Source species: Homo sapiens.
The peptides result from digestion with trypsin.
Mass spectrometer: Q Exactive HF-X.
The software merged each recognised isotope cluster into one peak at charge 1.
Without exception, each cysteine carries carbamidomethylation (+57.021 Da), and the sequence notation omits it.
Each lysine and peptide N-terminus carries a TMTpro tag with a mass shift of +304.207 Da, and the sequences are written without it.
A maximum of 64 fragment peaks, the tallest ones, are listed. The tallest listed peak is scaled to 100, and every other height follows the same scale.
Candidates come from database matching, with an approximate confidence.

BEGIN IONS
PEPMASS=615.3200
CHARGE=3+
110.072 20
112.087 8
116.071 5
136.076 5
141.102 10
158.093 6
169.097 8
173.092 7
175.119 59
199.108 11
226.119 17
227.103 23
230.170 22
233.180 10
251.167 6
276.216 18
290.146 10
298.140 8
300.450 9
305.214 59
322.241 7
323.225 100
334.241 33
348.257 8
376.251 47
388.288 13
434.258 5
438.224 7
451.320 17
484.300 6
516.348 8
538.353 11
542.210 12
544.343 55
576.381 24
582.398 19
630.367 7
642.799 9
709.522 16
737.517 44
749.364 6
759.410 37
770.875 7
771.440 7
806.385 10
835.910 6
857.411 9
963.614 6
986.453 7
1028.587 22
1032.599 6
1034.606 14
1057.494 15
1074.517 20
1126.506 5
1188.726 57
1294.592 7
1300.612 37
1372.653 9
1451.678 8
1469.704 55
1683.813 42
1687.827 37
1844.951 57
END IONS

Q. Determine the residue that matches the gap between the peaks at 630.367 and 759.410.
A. Here the gap is 129.043, a match for glutamate (E) with its residue mass of 129.043.

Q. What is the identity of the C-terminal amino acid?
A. Arginine [R].

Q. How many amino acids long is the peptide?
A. A total of 14 residues.

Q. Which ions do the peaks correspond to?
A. 175.12 -> y1; 251.17 -> y4++; 630.37 -> y5; 759.41 -> y6; 1074.52 -> y9; 1300.61 -> y11; 376.25 -> b1; 544.34 -> b3; 158.09 -> y1-NH3; 484.30 -> y4-NH3; 857.41 -> y7-NH3; 986.45 -> y8-NH3; 1057.49 -> y9-NH3; 1451.68 -> y13-NH3; 348.26 -> a1; 516.35 -> a3; 298.14 -> internal APE; 542.21 -> internal PEAED; 112.09 -> imm(R-NH3); 305.21 -> tag ion

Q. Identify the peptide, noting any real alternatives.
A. APAPEAEDEEVARR (99%)